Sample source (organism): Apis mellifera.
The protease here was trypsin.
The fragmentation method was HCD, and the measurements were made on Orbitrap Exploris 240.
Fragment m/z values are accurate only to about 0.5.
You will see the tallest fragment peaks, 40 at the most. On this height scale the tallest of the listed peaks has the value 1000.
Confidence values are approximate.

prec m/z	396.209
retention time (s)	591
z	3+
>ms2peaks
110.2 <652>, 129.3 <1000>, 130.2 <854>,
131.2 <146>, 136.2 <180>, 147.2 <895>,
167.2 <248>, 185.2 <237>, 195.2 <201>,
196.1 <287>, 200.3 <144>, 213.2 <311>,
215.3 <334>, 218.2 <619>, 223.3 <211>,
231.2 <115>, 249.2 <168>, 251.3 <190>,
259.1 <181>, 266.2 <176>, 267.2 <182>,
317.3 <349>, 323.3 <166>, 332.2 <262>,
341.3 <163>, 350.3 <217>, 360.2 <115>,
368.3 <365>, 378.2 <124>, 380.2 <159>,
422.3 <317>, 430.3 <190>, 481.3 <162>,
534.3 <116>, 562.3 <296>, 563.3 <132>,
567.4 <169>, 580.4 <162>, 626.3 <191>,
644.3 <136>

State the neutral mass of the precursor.
Applying (m/z − 1.00728) × 3 yields 1185.605 Da.

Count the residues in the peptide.
Peptide length = 10 residues.

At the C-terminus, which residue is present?
It is lysine (K).

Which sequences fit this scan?
IEM(ox)TEHIVAK
ID confidence: confident, 99%

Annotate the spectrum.
ion	m/z
y1+	147.2
y2+	218.2
y3+	317.3
y4+	430.3
y5+	567.4
y1-H2O+	129.3
y2-H2O+	200.3
a2+	215.3
immonium H	110.2